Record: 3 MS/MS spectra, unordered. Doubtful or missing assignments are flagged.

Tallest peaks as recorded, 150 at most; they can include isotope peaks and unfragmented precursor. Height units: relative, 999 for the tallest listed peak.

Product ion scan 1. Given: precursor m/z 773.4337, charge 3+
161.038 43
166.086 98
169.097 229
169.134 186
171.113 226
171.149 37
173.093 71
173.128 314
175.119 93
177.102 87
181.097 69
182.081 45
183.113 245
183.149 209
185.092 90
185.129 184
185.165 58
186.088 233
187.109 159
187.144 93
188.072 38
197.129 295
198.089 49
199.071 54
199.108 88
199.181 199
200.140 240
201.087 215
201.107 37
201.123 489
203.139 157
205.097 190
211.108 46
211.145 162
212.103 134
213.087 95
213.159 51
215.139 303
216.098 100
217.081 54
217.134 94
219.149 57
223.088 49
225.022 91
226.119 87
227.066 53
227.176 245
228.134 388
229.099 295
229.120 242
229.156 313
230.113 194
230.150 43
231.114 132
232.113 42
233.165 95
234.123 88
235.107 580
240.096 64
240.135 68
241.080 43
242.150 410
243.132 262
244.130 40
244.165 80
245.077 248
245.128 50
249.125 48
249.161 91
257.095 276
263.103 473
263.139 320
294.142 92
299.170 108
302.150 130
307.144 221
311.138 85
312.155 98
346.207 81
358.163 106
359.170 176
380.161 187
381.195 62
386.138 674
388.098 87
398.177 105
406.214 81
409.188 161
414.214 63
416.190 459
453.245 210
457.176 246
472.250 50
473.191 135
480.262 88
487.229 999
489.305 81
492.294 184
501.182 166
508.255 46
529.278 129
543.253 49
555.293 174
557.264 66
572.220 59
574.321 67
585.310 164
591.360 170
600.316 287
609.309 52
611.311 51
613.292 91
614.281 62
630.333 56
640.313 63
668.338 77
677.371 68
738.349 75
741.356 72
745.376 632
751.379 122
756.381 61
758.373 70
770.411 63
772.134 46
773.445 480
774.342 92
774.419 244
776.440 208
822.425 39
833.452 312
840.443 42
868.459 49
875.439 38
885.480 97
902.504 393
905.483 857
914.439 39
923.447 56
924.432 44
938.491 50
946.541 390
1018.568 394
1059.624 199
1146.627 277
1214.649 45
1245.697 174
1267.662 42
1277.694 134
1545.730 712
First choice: AIVHAVGQELQVTGPFNLQLIA (90%)
Calculated monoisotopic mass: 2317.2794 Da
Termini: one end was not made by the enzyme
Peak annotations: 203.139 y(2) | 185.129 b(2) | 492.294 b(5) | 591.360 b(6) | 776.440 b(8) | 905.483 b(9) | 453.245 b(9)²⁺ | 1018.568 b(10) | 1146.627 b(11) | 1245.697 b(12)

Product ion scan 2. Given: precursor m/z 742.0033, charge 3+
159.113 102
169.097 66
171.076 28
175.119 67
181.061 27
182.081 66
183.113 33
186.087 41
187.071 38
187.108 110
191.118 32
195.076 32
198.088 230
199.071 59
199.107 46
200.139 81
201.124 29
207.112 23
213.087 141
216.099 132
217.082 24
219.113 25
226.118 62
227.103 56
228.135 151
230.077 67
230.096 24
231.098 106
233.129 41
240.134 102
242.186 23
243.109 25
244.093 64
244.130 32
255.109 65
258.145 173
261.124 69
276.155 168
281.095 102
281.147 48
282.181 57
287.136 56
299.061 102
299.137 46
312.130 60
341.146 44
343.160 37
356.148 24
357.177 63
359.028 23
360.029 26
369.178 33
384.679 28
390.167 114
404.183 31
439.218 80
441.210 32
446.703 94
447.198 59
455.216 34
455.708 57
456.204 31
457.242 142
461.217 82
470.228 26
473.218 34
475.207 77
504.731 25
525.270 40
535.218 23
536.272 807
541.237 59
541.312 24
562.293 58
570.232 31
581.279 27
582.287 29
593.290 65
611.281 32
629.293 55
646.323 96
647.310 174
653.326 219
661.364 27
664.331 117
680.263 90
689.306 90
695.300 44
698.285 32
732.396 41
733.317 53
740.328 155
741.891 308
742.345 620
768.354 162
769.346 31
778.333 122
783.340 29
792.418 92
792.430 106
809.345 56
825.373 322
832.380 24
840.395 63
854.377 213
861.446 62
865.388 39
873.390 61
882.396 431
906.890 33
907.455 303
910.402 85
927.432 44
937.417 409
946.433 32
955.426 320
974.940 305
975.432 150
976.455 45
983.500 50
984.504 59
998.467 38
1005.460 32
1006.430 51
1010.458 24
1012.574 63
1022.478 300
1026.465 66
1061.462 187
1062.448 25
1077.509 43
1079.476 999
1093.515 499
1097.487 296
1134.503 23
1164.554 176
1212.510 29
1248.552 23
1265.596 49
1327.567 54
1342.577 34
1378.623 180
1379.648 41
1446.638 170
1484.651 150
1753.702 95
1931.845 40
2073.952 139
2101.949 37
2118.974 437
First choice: KLGEMWNNTAADDNQPYEK (40%)
Peak annotations: 276.155 y(2) | 439.218 y(3) | 536.272 y(4) | 664.331 y(5) | 447.198 y(7)²⁺ | 1079.476 y(9) | 740.328 y(13)²⁺ | 242.186 b(2) | 1446.638 b(13) | 974.940 b(17)²⁺ | 258.145 y(2)-H2O | 646.323 y(5)-H2O | 647.310 y(5)-NH3 | 1061.462 y(9)-H2O | 1062.448 y(9)-NH3 | 282.181 b(3)-NH3 | 955.426 b(8)-H2O | 1931.845 b(17)-NH3 | 226.118 int. TAA-H2O | 244.130 int. TAA | 287.136 int. NTA | 390.167 int. PYE

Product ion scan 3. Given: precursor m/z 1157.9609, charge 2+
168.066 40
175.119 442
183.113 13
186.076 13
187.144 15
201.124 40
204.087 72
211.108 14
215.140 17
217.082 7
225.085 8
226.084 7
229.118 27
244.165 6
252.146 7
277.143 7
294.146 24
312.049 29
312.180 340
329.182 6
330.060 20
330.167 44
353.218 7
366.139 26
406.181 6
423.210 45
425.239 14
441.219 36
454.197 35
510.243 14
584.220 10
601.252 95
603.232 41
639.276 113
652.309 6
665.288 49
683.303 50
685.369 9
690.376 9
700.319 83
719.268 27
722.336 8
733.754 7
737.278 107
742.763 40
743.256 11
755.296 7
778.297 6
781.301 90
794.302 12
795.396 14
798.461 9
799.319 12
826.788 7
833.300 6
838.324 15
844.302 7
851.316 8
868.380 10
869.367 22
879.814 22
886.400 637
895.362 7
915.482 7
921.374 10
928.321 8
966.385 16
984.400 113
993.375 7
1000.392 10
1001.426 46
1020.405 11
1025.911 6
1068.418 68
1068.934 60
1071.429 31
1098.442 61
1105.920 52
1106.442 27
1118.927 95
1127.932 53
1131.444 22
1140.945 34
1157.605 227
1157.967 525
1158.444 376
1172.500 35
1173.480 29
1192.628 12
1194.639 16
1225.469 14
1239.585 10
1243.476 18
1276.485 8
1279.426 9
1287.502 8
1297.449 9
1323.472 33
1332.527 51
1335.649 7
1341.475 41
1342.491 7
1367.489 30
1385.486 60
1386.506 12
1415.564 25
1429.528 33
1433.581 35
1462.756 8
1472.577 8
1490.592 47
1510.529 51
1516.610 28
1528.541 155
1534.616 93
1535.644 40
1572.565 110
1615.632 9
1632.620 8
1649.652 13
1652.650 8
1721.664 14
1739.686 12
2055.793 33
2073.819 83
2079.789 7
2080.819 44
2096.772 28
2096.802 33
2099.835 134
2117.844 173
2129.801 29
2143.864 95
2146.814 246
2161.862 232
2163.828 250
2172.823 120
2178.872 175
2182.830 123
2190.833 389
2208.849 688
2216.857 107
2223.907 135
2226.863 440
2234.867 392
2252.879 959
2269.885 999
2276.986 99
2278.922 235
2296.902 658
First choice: EVTINADTTC(+57.02)GNDWVC(+57.02)EHR and a calcium ion in place of two protons (+37.947 Da), position not fixed by the fragments (90%)
Peak annotations: 175.119 y(1) | 312.180 y(2) | 441.219 y(3) | 601.252 y(4) | 700.319 y(5) | 886.400 y(6) | 1001.426 y(7) | 1172.500 y(9) | 1332.527 y(10) | 1433.581 y(11) | 1534.616 y(12) | 844.302 y(13)²⁺ | 879.814 y(14)²⁺ | 993.375 y(16)²⁺ | 229.118 b(2) | 330.167 b(3) | 781.301 b(7) | 1429.528 b(13) | 1615.632 b(14) | 423.210 y(3)-H2O | 584.220 y(4)-NH3 | 683.303 y(5)-NH3 | 868.380 y(6)-H2O | 869.367 y(6)-NH3 | 984.400 y(7)-NH3 | 1098.442 y(8)-NH3 | 1415.564 y(11)-H2O | 1516.610 y(12)-H2O | 928.321 y(15)-NH3²⁺ | 211.108 b(2)-H2O | 425.239 b(4)-H2O | 966.385 b(9)-NH3 | 1297.449 b(12)-NH3 | 201.124 a(2) | 1157.967 parent²⁺ | 329.182 int. TIN

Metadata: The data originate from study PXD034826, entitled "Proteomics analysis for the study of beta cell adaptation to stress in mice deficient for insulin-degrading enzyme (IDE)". The sample analysed here came from Mus musculus. enzyme=trypsin. MS/MS acquired on timsTOF. Note that fragments of known charge are reported as if singly charged.